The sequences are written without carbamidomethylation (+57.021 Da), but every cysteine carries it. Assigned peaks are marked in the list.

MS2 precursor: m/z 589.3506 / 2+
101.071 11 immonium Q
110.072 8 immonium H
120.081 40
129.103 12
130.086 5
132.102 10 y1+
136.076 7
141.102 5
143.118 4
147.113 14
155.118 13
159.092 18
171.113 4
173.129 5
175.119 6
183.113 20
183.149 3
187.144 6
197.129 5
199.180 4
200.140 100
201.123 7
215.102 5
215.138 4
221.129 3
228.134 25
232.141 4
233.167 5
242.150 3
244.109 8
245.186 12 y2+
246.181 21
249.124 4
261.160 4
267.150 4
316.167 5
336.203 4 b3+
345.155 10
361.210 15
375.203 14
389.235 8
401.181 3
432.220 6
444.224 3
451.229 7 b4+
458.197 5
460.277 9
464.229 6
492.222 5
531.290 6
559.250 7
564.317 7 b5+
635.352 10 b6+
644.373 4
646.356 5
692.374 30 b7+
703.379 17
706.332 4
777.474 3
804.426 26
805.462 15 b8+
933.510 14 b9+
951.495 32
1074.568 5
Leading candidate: VVHDLAGLQLL
Probability: 99%
Next best: none found
PTMs: none; Calculated monoisotopic mass: 1176.6867 Da; Precursor mass error: -0.0 ppm; Intensity explained: 18%; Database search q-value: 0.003; Protein's organism: Saccharomyces cerevisiae

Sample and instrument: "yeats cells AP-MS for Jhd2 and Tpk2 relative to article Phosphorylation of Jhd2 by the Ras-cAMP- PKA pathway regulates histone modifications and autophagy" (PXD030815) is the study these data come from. Organism of origin: Saccharomyces cerevisiae. Experimental condition: material: affinity-purified protein complexes from cell lysate; medium: YPD rich medium; time: grown to OD600 1.0; extract: anti-FLAG or IgG bead affinity purification, on-bead trypsin digest. The enzyme used for digestion was trypsin. Instrument used: Q Exactive HF. Fragmentation used: HCD.